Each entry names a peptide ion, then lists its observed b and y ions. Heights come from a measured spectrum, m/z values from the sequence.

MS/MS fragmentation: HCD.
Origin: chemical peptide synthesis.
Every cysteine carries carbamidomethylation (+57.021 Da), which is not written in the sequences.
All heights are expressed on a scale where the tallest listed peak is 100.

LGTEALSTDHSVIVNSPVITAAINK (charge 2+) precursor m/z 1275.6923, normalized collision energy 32
147.113=9 = y1 / 261.156=100 = y2 / 374.240=52 = y3 / 401.203=10 = b4 / 445.277=65 = y4
472.240=24 = b5 / 516.314=47 = y5 / 585.324=16 = b6 / 606.299=7 = b12++ / 617.362=86 = y6
730.446=45 = y7 / 812.912=26 = b16++ / 861.439=14 = b17++ / 888.431=22 = b9 / 910.973=29 = b18++
926.567=43 = y9 / 967.515=18 = b19++ / 983.534=19 = y19++ / 1013.599=25 = y10 / 1018.039=13 = b20++
1025.490=43 = b10 / 1040.076=20 = y20++ / 1075.594=16 = y21++ / 1089.076=7 = b22++ / 1112.522=35 = b11
1127.642=40 = y11 / 1211.590=71 = b12 / 1226.710=35 = y12 / 1324.674=73 = b13 / 1339.794=35 = y13
1423.743=64 = b14 / 1438.863=17 = y14 / 1525.895=23 = y15 / 1537.786=45 = b15 / 1624.818=52 = b16
1662.954=21 = y16 / 1820.939=28 = b18 / 1934.023=16 = b19 / 1966.060=11 = y19

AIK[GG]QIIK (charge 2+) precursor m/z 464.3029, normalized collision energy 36
147.113=90 = y1 / 185.128=23 = b2 / 260.197=43 = y2 / 278.166=2 = b4++ / 373.281=29 = y3
427.266=35 = b3 / 428.784=9 = y6++ / 501.340=37 = y4 / 555.325=10 = b4 / 668.409=8 = b5
743.477=100 = y5 / 856.561=7 = y6

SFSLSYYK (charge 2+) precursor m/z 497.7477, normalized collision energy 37
147.113=38 = y1 / 235.108=45 = b2 / 310.176=100 = y2 / 322.140=8 = b3 / 473.239=28 = y3
560.271=44 = y4 / 673.356=13 = y5 / 760.388=52 = y6 / 907.456=2 = y7

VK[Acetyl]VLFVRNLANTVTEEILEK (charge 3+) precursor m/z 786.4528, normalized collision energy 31
147.113=9 = y1 / 270.181=100 = b2 / 276.155=12 = y2 / 369.250=30 = b3 / 389.239=19 = y3
482.334=5 = b4 / 499.811=8 = b8++ / 502.324=10 = y4 / 556.353=7 = b9++ / 591.872=3 = b10++
629.402=2 = b5 / 631.366=8 = y5 / 648.893=3 = b11++ / 699.417=6 = b12++ / 760.409=8 = y6
815.444=11 = y14++ / 861.456=33 = y7 / 864.978=12 = y15++ / 938.512=30 = y16++ / 960.525=13 = y8
995.054=66 = y17++ / 998.615=5 = b8 / 1044.589=98 = y18++ / 1061.573=8 = y9 / 1111.699=5 = b9
1129.641=14 = y19++ / 1175.615=12 = y10 / 1182.736=9 = b10 / 1246.652=7 = y11 / 1296.779=3 = b11
1397.826=3 = b12

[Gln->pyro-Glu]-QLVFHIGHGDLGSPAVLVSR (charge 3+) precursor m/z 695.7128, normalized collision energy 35
175.119=15 = y1 / 225.123=3 = b2 / 262.151=8 = y2 / 324.192=12 = b3 / 361.219=19 = y3
371.235=37 = y7++ / 414.751=1 = y8++ / 443.261=2 = y9++ / 458.245=12 = b8++ / 471.260=1 = b4
474.303=41 = y4 / 486.756=8 = b9++ / 544.270=100 = b10++ / 573.372=41 = y5 / 600.812=9 = b11++
608.319=30 = b5 / 629.322=21 = b12++ / 644.409=38 = y6 / 654.357=4 = y13++ / 672.838=10 = b13++
682.868=3 = y14++ / 721.403=12 = b6 / 739.410=4 = y15++ / 741.462=89 = y7 / 756.883=3 = b15++
778.425=11 = b7 / 807.939=7 = y16++ / 828.494=16 = y8 / 881.473=4 = y17++ / 885.515=40 = y9
915.484=6 = b8 / 972.505=2 = b9 / 998.599=10 = y10 / 1087.532=11 = b10 / 1113.626=4 = y11
1170.648=9 = y12 / 1200.616=3 = b11 / 1257.637=4 = b12 / 1344.670=4 = b13 / 1364.728=3 = y14

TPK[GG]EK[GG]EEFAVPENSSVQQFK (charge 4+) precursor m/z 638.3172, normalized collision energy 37
147.113=44 = y1 / 199.108=75 = b2 / 294.181=57 = y2 / 325.187=6 = y5++ / 422.240=34 = y3
441.246=30 = b3 / 469.241=8 = y8++ / 535.759=18 = b7++ / 550.298=79 = y4 / 570.288=23 = b4
582.288=12 = y10++ / 609.293=20 = b8++ / 644.812=72 = b9++ / 649.367=100 = y5 / 694.346=44 = b10++
736.399=88 = y6 / 742.873=7 = b11++ / 812.426=10 = b5 / 823.431=51 = y7 / 937.474=37 = y8
941.469=12 = b6 / 1066.516=15 = y9 / 1070.511=14 = b7 / 1217.580=11 = b8 / 1288.617=21 = b9
1387.685=35 = b10

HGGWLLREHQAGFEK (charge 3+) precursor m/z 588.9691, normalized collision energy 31
147.113=37 = y1 / 195.088=33 = b2 / 252.109=5 = b3 / 276.155=14 = y2 / 410.732=4 = b7++
423.224=6 = y3 / 438.188=4 = b4 / 475.254=5 = b8++ / 480.245=11 = y4 / 543.783=16 = b9++
551.282=18 = y5 / 607.812=28 = b10++ / 643.331=19 = b11++ / 664.357=11 = b6 / 671.842=42 = b12++
679.341=5 = y6 / 745.376=26 = b13++ / 757.399=6 = y12++ / 785.910=31 = y13++ / 809.897=36 = b14++
814.421=100 = y14++ / 816.400=4 = y7 / 945.442=4 = y8 / 949.500=7 = b8 / 1086.559=3 = b9

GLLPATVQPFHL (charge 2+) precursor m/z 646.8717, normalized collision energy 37
132.102=2 = y1 / 171.113=35 = b2 / 269.161=66 = y2 / 284.197=6 = b3 / 416.229=11 = y3
505.277=14 = y9++ / 513.282=100 = y4 / 581.324=2 = b11++ / 641.341=10 = y5 / 740.409=12 = y6
841.457=39 = y7 / 912.494=29 = y8 / 1009.547=42 = y9

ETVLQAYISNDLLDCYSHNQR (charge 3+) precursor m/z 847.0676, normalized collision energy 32
175.119=41 = y1 / 231.098=45 = b2 / 303.178=24 = y2 / 330.166=60 = b3 / 417.220=53 = y3
443.250=17 = b4 / 482.706=9 = y7++ / 554.279=46 = y4 / 596.762=8 = y9++ / 641.311=63 = y5
653.304=16 = y10++ / 710.817=8 = y11++ / 767.839=22 = y12++ / 804.375=29 = y6 / 811.355=83 = y13++
867.897=51 = y14++ / 949.429=47 = y15++ / 964.405=83 = y7 / 984.947=54 = y16++ / 1048.976=14 = y17++
1079.432=100 = y8 / 1105.518=20 = y18++ / 1192.516=62 = y9 / 1305.600=39 = y10 / 1420.627=22 = y11
1534.670=13 = y12 / 1621.702=41 = y13

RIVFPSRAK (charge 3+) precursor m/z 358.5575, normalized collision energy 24
147.113=1 = y1 / 270.192=10 = b2 / 279.672=37 = y5++ / 353.206=7 = y6++ / 369.261=100 = b3
374.251=2 = y3 / 428.761=3 = b7++ / 461.283=21 = y4 / 464.280=3 = b8++ / 516.329=33 = b4
558.336=91 = y5 / 705.404=4 = y6

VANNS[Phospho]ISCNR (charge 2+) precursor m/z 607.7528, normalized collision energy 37
171.113=18 = b2 / 175.119=15 = y1 / 285.156=6 = b3 / 289.162=10 = y2 / 449.193=19 = y3
536.225=100 = y4 / 649.309=35 = y5 / 816.307=9 = y6 / 1044.393=4 = y8

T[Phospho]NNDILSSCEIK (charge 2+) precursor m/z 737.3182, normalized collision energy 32
147.113=32 = y1 / 260.197=11 = y2 / 549.270=9 = y4 / 636.302=29 = y5 / 723.334=68 = y6
836.418=100 = y7 / 949.502=34 = y8 / 1064.529=47 = y9 / 1178.572=10 = y10 / 1292.615=12 = y11

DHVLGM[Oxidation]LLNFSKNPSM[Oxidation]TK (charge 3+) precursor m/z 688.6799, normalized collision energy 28
147.113=5 = y1 / 248.160=6 = y2 / 253.093=100 = b2 / 335.155=5 = b6++ / 352.162=62 = b3
391.697=3 = b7++ / 395.196=3 = y3 / 411.213=2 = y7++ / 448.239=3 = b8++ / 454.729=4 = y8++
465.246=16 = b4 / 482.228=2 = y4 / 505.260=1 = b9++ / 522.267=4 = b5 / 528.263=6 = y9++
578.795=3 = b10++ / 579.281=25 = y5 / 585.285=7 = y10++ / 641.827=4 = y11++ / 669.302=16 = b6
686.358=1 = b12++ / 693.324=19 = y6 / 698.369=4 = y12++ / 743.380=3 = b13++ / 771.886=3 = y13++
782.387=19 = b7 / 791.906=4 = b14++ / 800.397=29 = y14++ / 821.419=9 = y7 / 835.422=2 = b15++
856.939=44 = y15++ / 895.471=7 = b8 / 906.473=32 = y16++ / 908.451=14 = y8 / 1009.514=5 = b9
1055.519=7 = y9 / 1156.582=2 = b10 / 1169.562=13 = y10 / 1243.614=2 = b11 / 1282.646=3 = y11

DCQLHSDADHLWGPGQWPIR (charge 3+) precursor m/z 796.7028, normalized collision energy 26
175.119=8 = y1 / 276.065=11 = b2 / 385.256=14 = y3 / 404.123=17 = b3 / 427.238=10 = y7++
517.208=9 = b4 / 548.788=4 = y9++ / 571.335=8 = y4 / 590.228=84 = b10++ / 605.330=3 = y10++
646.770=100 = b11++ / 654.266=12 = b5 / 673.859=8 = y11++ / 731.373=3 = y12++ / 739.810=35 = b12++
766.891=7 = y13++ / 768.320=44 = b13++ / 824.405=4 = y14++ / 853.468=46 = y7 / 856.325=7 = b7
867.921=19 = y15++ / 909.387=10 = b16++ / 910.489=95 = y8 / 936.450=54 = y16++ / 992.992=17 = y17++
1002.426=9 = b17++ / 1042.389=22 = b9 / 1057.022=3 = y18++ / 1096.569=78 = y9 / 1179.448=12 = b10
1209.653=12 = y10 / 1292.532=3 = b11